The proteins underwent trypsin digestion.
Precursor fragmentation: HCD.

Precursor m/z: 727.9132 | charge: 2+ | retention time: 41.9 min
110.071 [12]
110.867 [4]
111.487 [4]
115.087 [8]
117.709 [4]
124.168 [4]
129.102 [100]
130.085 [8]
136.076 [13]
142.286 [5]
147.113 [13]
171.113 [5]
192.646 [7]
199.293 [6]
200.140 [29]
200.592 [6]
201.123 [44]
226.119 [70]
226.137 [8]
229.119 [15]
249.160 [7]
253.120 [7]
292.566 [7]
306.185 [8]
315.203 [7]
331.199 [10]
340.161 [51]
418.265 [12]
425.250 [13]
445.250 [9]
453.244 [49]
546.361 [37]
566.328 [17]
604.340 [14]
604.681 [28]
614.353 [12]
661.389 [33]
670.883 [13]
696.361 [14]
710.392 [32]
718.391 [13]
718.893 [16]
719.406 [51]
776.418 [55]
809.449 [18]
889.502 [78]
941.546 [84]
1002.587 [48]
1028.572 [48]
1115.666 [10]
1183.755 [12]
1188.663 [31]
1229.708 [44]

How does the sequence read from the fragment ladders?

The precursor appears at m/z 727.9132 with charge 2+; its neutral mass is 1453.812 Da.

y series | from C-terminus | start H2O + H+ (19.018):
y1 147.113: +128.095 = K
y ion 418.265: +271.152 = a gap of unknown composition
y ion 546.361: +128.096 = K
y ion 661.389: +115.028 = D
y ion 776.418: +115.029 = D
y ion 889.502: +113.084 = L/I
y ion 1002.587: +113.085 = L/I
y ion 1115.666: +113.079 = L/I
y ion 1229.708: +114.042 = N
Subtracting the last y ion from MH+: 225.11 = a gap (could be P + Q, in either order)

b fragments, read from the N-terminus, starting with one proton (1.007):
b2 226.119: +225.112 = a gap (could be P + Q, in either order)
b3 340.161: +114.042 = N
b4 453.244: +113.083 = L/I
b5 566.328: +113.084 = L/I

So far the sequence reads <225.112>NLLLDDK<271.152>K, with masses in place of the unread parts. Read L as L or I.

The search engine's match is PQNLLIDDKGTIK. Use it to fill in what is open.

PQ weighs 225.111, for the gap of 225.112.
GTI weighs 271.153, for the gap of 271.152.
Total: 1453.814 Da calculated, 1453.812 Da from the precursor.

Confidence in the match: almost certain
Interpreted peaks: 129.102 (y1-H2O), 130.085 (y1-NH3), 147.113 (y1), 201.123 (internal ID-CO), 226.119 (b2), 229.119 (internal ID), 331.199 (y6++), 340.161 (b3), 418.265 (y4), 425.250 (a4), 445.250 (y8++), 453.244 (b4), 546.361 (y5), 566.328 (b5), 661.389 (y6), 670.883 (y12-NH3++), 719.406 (prec-NH3++), 776.418 (y7), 889.502 (y8), 1002.587 (y9), 1115.666 (y10), 1229.708 (y11)